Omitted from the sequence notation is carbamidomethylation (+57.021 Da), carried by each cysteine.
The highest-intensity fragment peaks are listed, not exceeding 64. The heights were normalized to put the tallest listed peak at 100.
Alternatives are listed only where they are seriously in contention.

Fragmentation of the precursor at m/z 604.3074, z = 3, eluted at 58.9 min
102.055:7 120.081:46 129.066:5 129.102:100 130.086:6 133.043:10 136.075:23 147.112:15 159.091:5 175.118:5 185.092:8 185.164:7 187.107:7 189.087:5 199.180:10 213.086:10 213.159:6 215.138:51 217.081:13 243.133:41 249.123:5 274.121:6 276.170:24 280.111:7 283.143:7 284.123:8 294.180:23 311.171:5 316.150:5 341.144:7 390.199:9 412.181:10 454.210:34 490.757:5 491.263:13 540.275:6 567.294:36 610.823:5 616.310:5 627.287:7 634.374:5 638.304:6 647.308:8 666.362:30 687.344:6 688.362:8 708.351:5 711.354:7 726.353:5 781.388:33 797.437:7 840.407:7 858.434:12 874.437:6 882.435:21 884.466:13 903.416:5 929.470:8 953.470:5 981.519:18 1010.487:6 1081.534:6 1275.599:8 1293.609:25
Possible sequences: {"IEFKPDAGATDVLCFK": "99%"}
Calculated mass: 1809.8971 Da
Matched intensity: 78%
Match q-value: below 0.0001
Order not shown by the fragments: I1-E2, P5-D6
Peak annotations:
102.055 imm(E)
120.081 imm(F)
129.066 internal AG
129.102 y1-H2O+
130.086 y1-NH3+
133.043 imm(C(cam))
147.112 y1+
185.092 internal PD-CO
185.164 internal VL-CO
189.087 internal TD-CO
213.086 internal PD
213.159 internal VL
215.138 a2+
217.081 internal TD
243.133 b2+
274.121 internal LC
276.170 y2-H2O+
284.123 internal PDA
294.180 y2+
316.150 internal TDV
341.144 internal PDAG
390.199 b3+
412.181 internal PDAGA
454.210 y3+
567.294 y4+
638.304 y12-H2O++
647.308 y12++
666.362 y5+
711.354 y13++
781.388 y6+
840.407 y15-H2O++
858.434 b8+
882.435 y7+
929.470 b9+
953.470 y8+
1010.487 y9+
1081.534 y10+
1275.599 y12-H2O+
1293.609 y12+

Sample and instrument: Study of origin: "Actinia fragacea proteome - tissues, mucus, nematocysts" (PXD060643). The sample originates from Actinia fragacea. Proteins were cut into peptides with trypsin. Which instrument? Q Exactive HF.